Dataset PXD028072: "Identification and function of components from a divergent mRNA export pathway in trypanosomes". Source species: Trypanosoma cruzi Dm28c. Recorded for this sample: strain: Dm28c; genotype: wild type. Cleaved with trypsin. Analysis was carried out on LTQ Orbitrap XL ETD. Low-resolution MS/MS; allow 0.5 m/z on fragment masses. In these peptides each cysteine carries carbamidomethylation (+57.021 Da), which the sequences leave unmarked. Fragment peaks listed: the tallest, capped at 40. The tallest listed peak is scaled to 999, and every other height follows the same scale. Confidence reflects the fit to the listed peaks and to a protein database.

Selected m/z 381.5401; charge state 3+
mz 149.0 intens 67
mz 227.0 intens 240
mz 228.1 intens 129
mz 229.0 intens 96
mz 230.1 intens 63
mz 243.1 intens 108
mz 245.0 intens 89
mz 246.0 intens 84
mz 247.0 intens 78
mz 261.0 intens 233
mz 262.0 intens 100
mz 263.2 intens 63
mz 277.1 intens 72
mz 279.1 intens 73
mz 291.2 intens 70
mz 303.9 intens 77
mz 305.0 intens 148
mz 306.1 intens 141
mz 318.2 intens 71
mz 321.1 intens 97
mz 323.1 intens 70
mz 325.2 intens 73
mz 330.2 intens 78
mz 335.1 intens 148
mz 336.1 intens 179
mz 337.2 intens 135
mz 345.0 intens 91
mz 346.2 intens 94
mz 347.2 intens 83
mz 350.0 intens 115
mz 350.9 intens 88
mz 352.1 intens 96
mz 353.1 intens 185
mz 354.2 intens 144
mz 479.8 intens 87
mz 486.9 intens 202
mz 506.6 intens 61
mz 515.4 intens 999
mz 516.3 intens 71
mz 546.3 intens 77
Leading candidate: IGGVHAATNFR
How sure: 95%
Molecular formula: C50H79N17O14; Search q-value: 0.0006; Observed mass: 1141.598 Da; Residues whose order the peaks leave open: G3-A6, A7-R11
Peak labels: 305.0 y(5)++, 486.9 y(9)++, 515.4 y(10)++